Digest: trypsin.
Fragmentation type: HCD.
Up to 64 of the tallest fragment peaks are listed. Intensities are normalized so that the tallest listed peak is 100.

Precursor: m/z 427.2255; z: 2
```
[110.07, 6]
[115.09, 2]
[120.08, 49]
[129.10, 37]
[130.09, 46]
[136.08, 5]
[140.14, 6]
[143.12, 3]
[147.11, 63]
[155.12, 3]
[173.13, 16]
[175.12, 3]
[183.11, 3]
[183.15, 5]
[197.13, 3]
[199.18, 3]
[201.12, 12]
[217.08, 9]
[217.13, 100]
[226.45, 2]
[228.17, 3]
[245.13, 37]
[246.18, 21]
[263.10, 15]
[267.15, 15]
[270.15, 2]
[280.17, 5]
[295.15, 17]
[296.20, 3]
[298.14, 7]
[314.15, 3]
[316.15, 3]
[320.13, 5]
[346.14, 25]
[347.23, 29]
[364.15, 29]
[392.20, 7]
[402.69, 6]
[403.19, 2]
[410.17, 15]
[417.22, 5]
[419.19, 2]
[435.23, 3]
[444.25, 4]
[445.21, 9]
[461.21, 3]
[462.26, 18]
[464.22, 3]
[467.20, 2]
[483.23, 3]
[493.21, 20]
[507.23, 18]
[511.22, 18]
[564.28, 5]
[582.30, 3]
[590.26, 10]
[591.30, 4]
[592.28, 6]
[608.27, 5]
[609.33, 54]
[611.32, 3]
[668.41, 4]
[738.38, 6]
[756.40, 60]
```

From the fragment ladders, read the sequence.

The precursor is at m/z 427.2255, its charge is 2+, and its neutral mass is 852.436 Da.

y ions: C-terminus first, starting mass water plus a proton (19.018):
y1 147.11: +128.09 = K
y2 246.18: +99.07 = V
y3 347.23: +101.05 = T
y4 462.26: +115.03 = D
y5 609.33: +147.07 = F
y6 756.40: +147.07 = F
MH+ - last y ion: 97.04 = P

The b ions, taken from the N-terminus, build up from a proton (1.007):
b2 245.13: +244.12 = tentatively F + P, or L/I + M, order unknown
b3 392.20: +147.07 = F
b4 507.23: +115.03 = D
b5 608.27: +101.04 = T
MH+ less water exceeds the last b ion by 227.16, corresponding to tentatively K + V, order unknown

Record: peptide PFFDTVK, matched; mass 852.438 Da, calculated.

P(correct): 0.99
Labelled peaks:
mz,ion
120.08,immonium F
129.10,y1-18
130.09,y1-17
147.11,y1
173.13,int TV-28
183.11,int TV-18
201.12,int TV
217.08,int DT
217.13,a2
228.17,y2-18
245.13,b2
246.18,y2
263.10,int FD
267.15,int FF-28
295.15,int FF
298.14,int DTV-18
316.15,int DTV
346.14,int FDT-18
347.23,y3
364.15,int FDT
392.20,b3
410.17,int FFD
444.25,y4-18
462.26,y4
507.23,b4
511.22,int FFDT
590.26,b5-18
608.27,b5
609.33,y5
738.38,y6-18
756.40,y6